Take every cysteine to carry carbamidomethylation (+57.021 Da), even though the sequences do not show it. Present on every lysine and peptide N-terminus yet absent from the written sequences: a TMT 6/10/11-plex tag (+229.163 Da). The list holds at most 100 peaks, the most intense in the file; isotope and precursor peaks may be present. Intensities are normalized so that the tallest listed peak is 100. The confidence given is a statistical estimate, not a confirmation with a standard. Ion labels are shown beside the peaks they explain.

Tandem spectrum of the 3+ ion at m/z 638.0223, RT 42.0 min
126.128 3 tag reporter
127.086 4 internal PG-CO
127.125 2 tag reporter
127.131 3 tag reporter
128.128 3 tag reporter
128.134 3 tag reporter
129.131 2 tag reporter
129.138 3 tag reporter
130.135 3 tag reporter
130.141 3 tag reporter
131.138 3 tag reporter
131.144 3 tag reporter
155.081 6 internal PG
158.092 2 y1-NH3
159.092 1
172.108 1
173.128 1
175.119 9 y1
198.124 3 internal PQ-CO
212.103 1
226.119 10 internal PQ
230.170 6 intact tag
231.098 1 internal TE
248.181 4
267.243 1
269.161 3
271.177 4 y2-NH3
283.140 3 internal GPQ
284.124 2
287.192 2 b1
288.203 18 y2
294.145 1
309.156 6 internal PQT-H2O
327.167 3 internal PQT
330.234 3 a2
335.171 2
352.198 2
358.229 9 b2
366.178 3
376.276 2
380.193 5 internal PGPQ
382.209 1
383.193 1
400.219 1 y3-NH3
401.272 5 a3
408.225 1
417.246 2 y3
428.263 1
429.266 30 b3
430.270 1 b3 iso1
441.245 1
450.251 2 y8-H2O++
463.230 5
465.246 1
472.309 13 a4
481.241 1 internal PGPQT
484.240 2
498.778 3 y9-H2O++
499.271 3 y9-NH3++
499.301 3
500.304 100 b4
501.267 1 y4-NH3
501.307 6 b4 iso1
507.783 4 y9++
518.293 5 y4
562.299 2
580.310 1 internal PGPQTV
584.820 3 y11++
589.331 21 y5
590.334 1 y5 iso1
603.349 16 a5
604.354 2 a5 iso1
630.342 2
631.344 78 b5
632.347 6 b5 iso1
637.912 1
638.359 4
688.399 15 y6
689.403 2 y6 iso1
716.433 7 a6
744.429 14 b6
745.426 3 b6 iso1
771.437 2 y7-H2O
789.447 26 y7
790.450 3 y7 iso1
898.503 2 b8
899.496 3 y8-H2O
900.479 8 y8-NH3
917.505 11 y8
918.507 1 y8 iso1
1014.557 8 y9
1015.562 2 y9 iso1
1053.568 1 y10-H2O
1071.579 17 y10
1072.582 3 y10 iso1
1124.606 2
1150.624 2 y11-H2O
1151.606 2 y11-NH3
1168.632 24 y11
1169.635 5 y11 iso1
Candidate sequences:
1. GAAAMIPGPQTVATEIR [99%]
PTMs: only the fixed ones
Calculated monoisotopic mass: 1911.0451 Da
Intensity explained: 92%
Backbone bonds with an ion: 16 of 16
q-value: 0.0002
Source protein: Band 4.1-like protein 1 (Epb41l1, Q9WTP0)
Order taken from the database: none

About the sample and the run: organism=Rattus norvegicus. Experimental condition: material: whole brain. Digest: trypsin. The spectra come from Orbitrap Fusion, and fragmentation was by HCD.